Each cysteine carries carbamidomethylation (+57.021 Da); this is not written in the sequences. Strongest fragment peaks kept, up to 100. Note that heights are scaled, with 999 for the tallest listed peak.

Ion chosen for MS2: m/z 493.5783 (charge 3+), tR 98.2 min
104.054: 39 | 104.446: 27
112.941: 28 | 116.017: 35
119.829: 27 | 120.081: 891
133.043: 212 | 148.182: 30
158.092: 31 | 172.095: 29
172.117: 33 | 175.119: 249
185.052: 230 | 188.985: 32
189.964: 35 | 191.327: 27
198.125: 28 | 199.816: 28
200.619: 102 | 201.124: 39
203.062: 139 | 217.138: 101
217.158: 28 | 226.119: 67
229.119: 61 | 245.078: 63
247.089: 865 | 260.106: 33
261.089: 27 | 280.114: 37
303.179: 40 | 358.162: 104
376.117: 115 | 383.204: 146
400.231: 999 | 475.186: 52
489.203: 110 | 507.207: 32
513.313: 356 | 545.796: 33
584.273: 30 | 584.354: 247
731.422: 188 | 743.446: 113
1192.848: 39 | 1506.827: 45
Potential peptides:
1. IDEMVCFALPQR (secure)
Modified residues: only the fixed ones
Chemical formula: C64H103N17O19S2
Monoisotopic mass: 1477.7058 Da
Intensity explained: 67%
Backbone bonds with an ion: 9 of 11
Taxon: Mus musculus
Residues the ladder does not order: I1-D2, V5-C6
Annotation: [(104.054, "Imm-M"), (120.081, "Imm-F"), (133.043, "Imm-C(cam)"), (158.092, "y1-NH3"), (175.119, "y1"), (198.125, "internal PQ-CO"), (200.619, "y3++"), (201.124, "a2"), (226.119, "internal PQ"), (229.119, "b2"), (245.078, "internal DE"), (260.106, "internal VC"), (261.089, "internal EM"), (303.179, "y2"), (358.162, "b3"), (376.117, "internal DEM"), (383.204, "y3-NH3"), (400.231, "y3"), (475.186, "internal DEMV"), (489.203, "b4"), (513.313, "y4"), (584.354, "y5"), (731.422, "y6")]

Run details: Sample source (organism): Mus musculus. Conditions of this sample: strain: F9; tumor type: teratocarcinoma; extract: membrane-enriched fraction. Proteins were cut into peptides with trypsin. MS/MS on Q Exactive, fragmentation by HCD.